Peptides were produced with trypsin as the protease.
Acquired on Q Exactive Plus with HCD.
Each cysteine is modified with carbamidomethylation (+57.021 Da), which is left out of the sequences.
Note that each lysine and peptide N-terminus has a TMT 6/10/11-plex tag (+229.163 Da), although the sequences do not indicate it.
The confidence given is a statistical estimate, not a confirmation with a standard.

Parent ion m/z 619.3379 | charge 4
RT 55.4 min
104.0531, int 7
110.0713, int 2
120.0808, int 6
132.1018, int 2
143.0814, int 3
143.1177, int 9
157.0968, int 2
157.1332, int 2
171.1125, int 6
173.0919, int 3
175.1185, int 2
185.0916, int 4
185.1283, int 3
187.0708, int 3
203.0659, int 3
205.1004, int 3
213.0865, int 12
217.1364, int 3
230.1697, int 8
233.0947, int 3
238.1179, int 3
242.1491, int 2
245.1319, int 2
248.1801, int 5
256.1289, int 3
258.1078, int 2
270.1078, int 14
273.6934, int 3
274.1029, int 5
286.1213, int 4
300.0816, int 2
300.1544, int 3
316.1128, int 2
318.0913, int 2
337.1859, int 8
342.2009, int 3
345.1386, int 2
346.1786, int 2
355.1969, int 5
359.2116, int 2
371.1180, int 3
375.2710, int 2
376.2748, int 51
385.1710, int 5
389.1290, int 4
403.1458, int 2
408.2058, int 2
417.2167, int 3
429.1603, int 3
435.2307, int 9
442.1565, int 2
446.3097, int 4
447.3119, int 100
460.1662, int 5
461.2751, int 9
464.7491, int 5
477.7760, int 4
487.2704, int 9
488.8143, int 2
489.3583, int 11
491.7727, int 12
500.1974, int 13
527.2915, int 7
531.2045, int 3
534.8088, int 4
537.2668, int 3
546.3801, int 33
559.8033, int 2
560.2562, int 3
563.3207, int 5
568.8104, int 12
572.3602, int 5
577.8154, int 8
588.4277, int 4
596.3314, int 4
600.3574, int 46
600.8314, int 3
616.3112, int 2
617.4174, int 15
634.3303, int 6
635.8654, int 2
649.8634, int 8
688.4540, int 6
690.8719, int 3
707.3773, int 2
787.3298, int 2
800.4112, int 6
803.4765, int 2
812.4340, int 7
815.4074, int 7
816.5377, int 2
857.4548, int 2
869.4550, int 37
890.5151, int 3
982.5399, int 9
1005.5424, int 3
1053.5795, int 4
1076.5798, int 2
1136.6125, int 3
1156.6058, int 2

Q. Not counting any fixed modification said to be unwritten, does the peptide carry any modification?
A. No, there is none to report.

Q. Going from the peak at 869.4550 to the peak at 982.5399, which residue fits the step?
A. Observed difference: 113.0849. Matching residue: leucine or isoleucine (L/I). Residue mass: 113.0841.

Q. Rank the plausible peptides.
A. {"EAGLPDGIATMLADSDAAVAK": "very strong, 99%"}

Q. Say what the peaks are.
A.
m/z 376.2748: y1
m/z 447.3119: y2
m/z 546.3801: y3
m/z 273.6934: y3(2+)
m/z 617.4174: y4
m/z 688.4540: y5
m/z 803.4765: y6
m/z 890.5151: y7
m/z 1005.5424: y8
m/z 1076.5798: y9
m/z 359.2116: b1
m/z 487.2704: b3
m/z 600.3574: b4
m/z 812.4340: b6
m/z 869.4550: b7
m/z 982.5399: b8
m/z 1053.5795: b9
m/z 1136.6125: b10-H2O
m/z 572.3602: a4
m/z 143.0814: int(AA)
m/z 143.1177: int(GL-CO)
m/z 157.1332: int(IA-CO)
m/z 171.1125: int(GL)
m/z 173.0919: int(AT)
m/z 185.0916: int(PD-CO)
m/z 185.1283: int(IA)
m/z 187.0708: int(AD)
m/z 203.0659: int(DS)
m/z 205.1004: int(TM-CO)
m/z 213.0865: int(PD)
m/z 217.1364: int(ML-CO)
m/z 233.0947: int(TM)
m/z 242.1491: int(AGL)
m/z 245.1319: int(ML)
m/z 258.1078: int(DAA)
m/z 270.1078: int(PDG)
m/z 274.1029: int(ADS)
m/z 300.0816: int(DSD-H2O)
m/z 300.1544: int(LAD)
m/z 318.0913: int(DSD)
m/z 345.1386: int(SDAA)
m/z 346.1786: int(TML)
m/z 389.1290: int(ADSD)
m/z 417.2167: int(IATM)
m/z 104.0531: imm M
m/z 230.1697: cleaved tag

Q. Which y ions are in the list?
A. y1, y2, y3, y4, y5, y6, y7, y8 and y9.

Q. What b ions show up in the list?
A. b1, b3, b4, b6, b7, b8 and b9.

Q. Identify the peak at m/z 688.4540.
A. What appears at m/z 688.4540 is y5, namely the last 5 residues (AAVAK), charge 1+.